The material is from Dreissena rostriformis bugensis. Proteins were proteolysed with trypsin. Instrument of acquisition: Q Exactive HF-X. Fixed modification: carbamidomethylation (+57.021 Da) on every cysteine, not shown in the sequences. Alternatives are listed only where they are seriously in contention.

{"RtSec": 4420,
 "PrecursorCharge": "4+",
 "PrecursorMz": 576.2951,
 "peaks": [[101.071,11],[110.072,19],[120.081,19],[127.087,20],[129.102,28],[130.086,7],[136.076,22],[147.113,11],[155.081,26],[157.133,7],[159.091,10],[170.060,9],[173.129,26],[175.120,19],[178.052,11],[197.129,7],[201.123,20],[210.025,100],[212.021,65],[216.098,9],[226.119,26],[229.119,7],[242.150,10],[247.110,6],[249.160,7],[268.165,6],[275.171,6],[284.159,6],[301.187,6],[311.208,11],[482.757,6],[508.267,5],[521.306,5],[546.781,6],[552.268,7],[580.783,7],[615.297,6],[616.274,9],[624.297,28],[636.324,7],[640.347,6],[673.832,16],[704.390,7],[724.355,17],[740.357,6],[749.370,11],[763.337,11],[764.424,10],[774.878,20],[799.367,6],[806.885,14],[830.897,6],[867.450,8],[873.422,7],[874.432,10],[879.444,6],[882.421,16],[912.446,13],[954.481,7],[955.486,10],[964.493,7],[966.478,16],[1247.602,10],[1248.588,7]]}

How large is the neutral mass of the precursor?
M = (m/z − 1.00728) × 4 = 2301.151 Da.

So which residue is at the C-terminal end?
Arginine (R)

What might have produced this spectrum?
GPALTVSQTTVSGHSDKQFWR (prob. 99%)

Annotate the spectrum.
[(175.120, "y1"), (508.267, "y3"), (636.324, "y4"), (764.424, "y5"), (879.444, "y6"), (966.478, "y7"), (552.268, "y8++"), (580.783, "y9++"), (1247.602, "y10"), (624.297, "y10++"), (673.832, "y11++"), (724.355, "y12++"), (774.878, "y13++"), (882.421, "y15++"), (155.081, "b2"), (226.119, "b3"), (615.297, "y10-H2O++"), (873.422, "y15-H2O++"), (521.306, "b6-H2O"), (127.087, "a2"), (101.071, "immonium Q"), (110.072, "immonium H"), (120.081, "immonium F"), (159.091, "immonium W")]

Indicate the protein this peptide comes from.
Dolichyl-diphosphooligosaccharide--protein glycosyltransferase subunit 1 (DPMN_005286, A0A9D4MRV9, Dreissena polymorpha), residues 93 to 113.

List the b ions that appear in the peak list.
b2 and b3.

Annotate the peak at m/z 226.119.
The ion b3 accounts for m/z 226.119: the first 3 residues (GPA), charge 1+.

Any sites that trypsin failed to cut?
n = 1; after K17.